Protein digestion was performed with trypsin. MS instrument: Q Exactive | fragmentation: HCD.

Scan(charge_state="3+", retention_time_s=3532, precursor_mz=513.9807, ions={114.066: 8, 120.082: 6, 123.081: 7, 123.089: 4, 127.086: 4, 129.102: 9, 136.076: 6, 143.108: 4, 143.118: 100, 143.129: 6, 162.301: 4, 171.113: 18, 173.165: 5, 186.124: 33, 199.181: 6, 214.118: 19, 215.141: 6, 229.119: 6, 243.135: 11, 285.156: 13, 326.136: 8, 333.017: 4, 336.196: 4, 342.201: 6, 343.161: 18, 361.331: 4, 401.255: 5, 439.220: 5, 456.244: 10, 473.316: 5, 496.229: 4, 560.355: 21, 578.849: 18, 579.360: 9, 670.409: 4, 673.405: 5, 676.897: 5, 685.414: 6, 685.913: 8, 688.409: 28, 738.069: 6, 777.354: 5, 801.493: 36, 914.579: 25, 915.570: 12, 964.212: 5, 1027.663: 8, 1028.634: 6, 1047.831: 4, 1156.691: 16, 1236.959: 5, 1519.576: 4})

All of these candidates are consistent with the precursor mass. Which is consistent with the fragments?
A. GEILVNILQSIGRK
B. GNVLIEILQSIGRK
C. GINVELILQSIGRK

Final answer: C, GINVELILQSIGRK. b and y ions that find a matching peak: 7 for A, 8 for B and 12 for C.

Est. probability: 99%
Assigned peaks: 129.102 y1-H2O, 143.118 a2, 171.113 b2, 186.124 int. NV-CO, 214.118 int. NV, 229.119 int. VE, 243.135 int. EL, 285.156 b3, 336.196 y6-NH3++, 342.201 int. VEL, 343.161 int. NVE, 401.255 y7++, 456.244 int. INVE, 473.316 y4, 560.355 y5, 578.849 y10++, 670.409 y6-H2O, 676.897 y12-NH3++, 685.414 y12++, 685.913 y12++ M+1, 688.409 y6, 801.493 y7, 914.579 y8, 1027.663 y9, 1156.691 y10